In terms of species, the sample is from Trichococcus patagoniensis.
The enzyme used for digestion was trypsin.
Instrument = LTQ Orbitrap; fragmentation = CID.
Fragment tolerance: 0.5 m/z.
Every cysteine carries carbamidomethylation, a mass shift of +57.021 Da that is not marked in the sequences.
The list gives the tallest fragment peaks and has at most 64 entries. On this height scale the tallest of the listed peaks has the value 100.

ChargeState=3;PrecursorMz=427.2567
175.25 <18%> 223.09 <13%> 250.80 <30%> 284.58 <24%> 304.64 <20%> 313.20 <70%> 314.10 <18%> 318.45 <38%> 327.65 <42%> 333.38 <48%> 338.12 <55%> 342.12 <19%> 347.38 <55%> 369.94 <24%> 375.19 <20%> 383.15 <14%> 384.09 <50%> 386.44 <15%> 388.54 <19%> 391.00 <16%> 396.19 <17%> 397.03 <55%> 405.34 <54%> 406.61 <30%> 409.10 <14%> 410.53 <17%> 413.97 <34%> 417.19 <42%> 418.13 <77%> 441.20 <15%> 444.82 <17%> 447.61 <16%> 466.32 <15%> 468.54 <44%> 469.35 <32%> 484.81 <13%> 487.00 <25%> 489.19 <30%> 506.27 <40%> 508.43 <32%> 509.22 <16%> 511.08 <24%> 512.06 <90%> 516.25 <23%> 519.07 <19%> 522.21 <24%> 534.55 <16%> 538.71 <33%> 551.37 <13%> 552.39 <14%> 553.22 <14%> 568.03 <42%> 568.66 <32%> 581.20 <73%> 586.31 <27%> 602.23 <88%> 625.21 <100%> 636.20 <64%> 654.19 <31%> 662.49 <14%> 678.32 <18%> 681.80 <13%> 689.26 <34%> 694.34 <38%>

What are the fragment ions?
581.20 b5 | 694.34 b6 | 406.61 y8++ | 586.31 y6 | 175.25 y1

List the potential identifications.
NKPQIIVGTPGR
How sure: 90%